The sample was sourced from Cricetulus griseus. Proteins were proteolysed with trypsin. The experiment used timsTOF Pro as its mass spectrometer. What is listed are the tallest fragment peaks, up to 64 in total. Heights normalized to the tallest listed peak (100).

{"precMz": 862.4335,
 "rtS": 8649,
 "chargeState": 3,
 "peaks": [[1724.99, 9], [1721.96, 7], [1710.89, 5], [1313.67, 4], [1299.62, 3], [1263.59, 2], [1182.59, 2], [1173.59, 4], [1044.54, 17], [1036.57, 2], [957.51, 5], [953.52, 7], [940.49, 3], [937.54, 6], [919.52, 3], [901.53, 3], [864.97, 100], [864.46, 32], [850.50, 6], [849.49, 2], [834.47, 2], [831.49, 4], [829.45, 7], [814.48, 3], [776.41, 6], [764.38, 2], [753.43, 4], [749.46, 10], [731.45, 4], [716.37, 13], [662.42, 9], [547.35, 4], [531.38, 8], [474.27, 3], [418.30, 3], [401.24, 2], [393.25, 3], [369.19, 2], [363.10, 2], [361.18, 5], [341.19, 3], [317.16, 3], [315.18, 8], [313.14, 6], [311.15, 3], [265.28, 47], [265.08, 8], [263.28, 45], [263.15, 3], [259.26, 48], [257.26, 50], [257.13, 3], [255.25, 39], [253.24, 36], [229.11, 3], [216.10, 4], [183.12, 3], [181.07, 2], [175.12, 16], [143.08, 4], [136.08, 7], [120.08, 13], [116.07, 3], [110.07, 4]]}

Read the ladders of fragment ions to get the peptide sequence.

Precursor neutral mass is 2584.279 Da (m/z 862.4335, charge state 3+).

For the y series, read from the C-terminus and start from water plus a proton (19.018):
y1 175.12: +156.10 = R
y ion 361.18: +186.06 = perhaps W, or A + D, or E + G (order unknown)
y ion 474.27: +113.09 = L/I
y ion 716.37: +242.10 = perhaps N + Q (order unknown)
y ion 829.45: +113.08 = L/I
y ion 957.51: +128.06 = Q
y ion 1044.54: +87.03 = S
y ion 1173.59: +129.05 = E
Remainder from the last y ion to MH+: 1411.70 = unidentified residues

b ladder as read from the N-terminus, with a proton (1.007) as the base:
b1 418.30: +417.29 = L/I with the terminal +304.21
b2 531.38: +113.08 = L/I
b3 662.42: +131.04 = M
b4 749.46: +87.04 = S
b5 850.50: +101.04 = T
b6 937.54: +87.04 = S
b ion 1299.62: +362.08 = unidentified residues

From b 1299.62, y 1173.59 and the neutral mass: 113.08 = L/I

Putting the steps together: [TMTpro]-LLMSTS[gap 362.08]LESQL[gap 242.10]L[gap 186.06]R. This is not a full sequence. Read L as L or I.

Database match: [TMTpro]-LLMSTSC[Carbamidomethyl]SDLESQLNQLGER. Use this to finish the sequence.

C[Carbamidomethyl]SD weighs 362.090, for the gap of 362.08.
NQ weighs 242.102, for the gap of 242.10.
GE weighs 186.064, for the gap of 186.06.
The whole peptide comes to 2584.280 Da, against 2584.279 measured.

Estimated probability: 99%
Labelled peaks: 1044.54 [y9], 175.12 [y1], 716.37 [y6], 749.46 [b4], 662.42 [b3], 531.38 [b2], 829.45 [y7], 937.54 [b6], 850.50 [b5], 957.51 [y8], 361.18 [y3], 731.45 [b4-H2O], 1173.59 [y10], 418.30 [b1], 474.27 [y4], 1299.62 [b9], 919.52 [b6-H2O], 940.49 [y8-NH3]